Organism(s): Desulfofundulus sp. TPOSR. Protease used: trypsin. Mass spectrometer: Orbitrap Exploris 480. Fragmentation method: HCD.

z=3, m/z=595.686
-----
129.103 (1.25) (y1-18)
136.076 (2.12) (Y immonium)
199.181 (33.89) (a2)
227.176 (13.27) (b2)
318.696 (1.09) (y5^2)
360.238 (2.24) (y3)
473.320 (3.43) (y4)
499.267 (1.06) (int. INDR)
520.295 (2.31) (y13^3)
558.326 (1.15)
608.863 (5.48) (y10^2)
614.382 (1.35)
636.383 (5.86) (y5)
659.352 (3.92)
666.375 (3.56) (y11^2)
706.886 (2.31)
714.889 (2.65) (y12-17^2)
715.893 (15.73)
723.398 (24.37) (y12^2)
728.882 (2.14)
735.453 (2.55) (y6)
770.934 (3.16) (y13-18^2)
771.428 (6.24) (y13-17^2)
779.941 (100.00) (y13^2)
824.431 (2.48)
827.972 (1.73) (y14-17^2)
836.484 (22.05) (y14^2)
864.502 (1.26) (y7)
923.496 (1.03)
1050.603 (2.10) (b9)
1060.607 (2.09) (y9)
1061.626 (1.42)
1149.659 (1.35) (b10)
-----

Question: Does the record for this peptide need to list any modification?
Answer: No, none.

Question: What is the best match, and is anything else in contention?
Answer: IIINDRPVEVYLGRK
Probability: 0.99